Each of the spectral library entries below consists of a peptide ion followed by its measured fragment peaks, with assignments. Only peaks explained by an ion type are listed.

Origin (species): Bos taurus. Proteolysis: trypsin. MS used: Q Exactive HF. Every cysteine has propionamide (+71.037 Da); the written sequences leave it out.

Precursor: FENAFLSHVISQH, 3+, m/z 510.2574
110.071|28.8 immonium H
120.081|100.0 immonium F
156.076|30.0 y1
173.129|3.4 int. LS-CO
186.090|9.8 y3++
201.123|3.5 int. LS
219.111|4.3 int. AF
249.123|36.0 a2
277.118|9.7 b2
333.155|8.5 int. NAF
371.167|5.7 y3
404.208|3.8 y7++
437.247|3.3 int. LSHV
460.747|3.3 y8++
484.249|7.8 y4
534.284|6.0 y9++
583.317|5.4 y5
618.309|3.9 y11-NH3++
626.823|3.5 y11++
703.346|3.9 y6-NH3
720.373|4.7 y6
807.405|8.0 y7
Match probability: 0.99

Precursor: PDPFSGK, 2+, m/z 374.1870
70.066|100.0 immonium P
84.081|7.5 immonium K-NH3
120.081|4.7 immonium F
129.102|7.3 y1-H2O
130.086|5.5 y1-NH3
147.113|5.1 y1
185.092|41.5 a2
204.134|6.4 y2
213.087|36.7 b2
217.133|6.0 int. PF-CO
245.128|5.2 int. PF
268.147|11.6 y5++
273.156|2.6 y3-H2O
291.165|21.0 y3
332.159|4.9 int. PFS
389.181|2.5 int. PFSG
438.235|9.0 y4
517.278|3.4 y5-H2O
535.286|52.8 y5
650.314|8.2 y6
Match probability: 0.99